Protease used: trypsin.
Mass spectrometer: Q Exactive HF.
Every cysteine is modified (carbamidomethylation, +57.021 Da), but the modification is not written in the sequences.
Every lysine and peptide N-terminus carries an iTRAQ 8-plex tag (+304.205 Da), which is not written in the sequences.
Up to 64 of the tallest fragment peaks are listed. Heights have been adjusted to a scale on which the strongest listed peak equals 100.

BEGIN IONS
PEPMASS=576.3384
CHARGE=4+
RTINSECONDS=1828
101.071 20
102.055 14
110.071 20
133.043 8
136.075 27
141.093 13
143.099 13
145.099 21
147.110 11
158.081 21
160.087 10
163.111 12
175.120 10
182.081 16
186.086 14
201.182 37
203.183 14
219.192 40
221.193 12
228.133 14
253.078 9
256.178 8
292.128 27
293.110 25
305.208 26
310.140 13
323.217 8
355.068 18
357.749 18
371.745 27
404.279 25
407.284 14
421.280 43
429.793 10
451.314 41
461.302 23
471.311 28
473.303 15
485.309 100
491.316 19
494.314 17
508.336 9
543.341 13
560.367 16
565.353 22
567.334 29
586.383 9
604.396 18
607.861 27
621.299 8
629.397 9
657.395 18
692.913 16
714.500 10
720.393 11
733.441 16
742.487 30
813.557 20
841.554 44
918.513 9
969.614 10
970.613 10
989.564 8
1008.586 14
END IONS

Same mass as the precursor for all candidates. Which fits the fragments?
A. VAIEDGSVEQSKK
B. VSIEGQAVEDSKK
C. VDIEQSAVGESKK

The peptide is VSIEGQAVEDSKK (B). b and y ions matched to peaks: 2 for A, 11 for B and 2 for C.

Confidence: 99%
Annotated peaks:
451.314,y1
607.861,y5^2
404.279,b1
101.071,immonium Q
491.316,b2
604.396,b3
657.395,y6^2
692.913,y7^2
733.441,b4
473.303,b2-H2O
102.055,immonium E
543.341,y4^2
918.513,b6
586.383,b3-H2O
989.564,b7